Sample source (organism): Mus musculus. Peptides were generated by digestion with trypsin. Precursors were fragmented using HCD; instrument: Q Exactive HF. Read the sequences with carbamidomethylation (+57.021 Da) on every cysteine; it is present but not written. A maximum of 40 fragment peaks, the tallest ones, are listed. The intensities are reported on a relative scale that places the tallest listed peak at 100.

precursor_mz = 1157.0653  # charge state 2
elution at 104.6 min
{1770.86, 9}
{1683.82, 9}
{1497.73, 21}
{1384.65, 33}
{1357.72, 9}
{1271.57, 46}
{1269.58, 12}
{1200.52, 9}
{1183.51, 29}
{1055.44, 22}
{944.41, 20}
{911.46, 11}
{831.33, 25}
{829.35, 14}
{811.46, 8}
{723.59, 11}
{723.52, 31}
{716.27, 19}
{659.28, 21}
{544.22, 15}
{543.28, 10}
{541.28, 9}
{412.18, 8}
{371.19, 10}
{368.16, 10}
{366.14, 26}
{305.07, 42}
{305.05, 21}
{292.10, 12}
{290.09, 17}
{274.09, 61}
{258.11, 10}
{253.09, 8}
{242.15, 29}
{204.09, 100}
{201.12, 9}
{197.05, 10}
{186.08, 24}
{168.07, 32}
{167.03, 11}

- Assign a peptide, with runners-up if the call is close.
  LQETASWLLAQQLGDGSFHDP
Probability: 0.99

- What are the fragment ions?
  368.16 -> y3, 659.28 -> y6, 831.33 -> y8, 944.41 -> y9, 1200.52 -> y11, 1271.57 -> y12, 1384.65 -> y13, 1497.73 -> y14, 1683.82 -> y15, 1770.86 -> y16, 242.15 -> b2, 371.19 -> b3, 543.28 -> b5, 1055.44 -> y10-NH3, 1183.51 -> y11-NH3, 911.46 -> b8-H2O

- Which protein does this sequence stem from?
  Complement C4-A (C4a, A0AAQ4VMX2), residues 1092 to 1112; the same sequence is also encoded elsewhere (other genes: 3).

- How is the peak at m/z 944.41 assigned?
  At m/z 944.41: y9, corresponding to the last 9 residues (LGDGSFHDP), charge 1+.

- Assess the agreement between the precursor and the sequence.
  The theoretical value, m/z 1157.0609, yields a relative error of +3.8 ppm.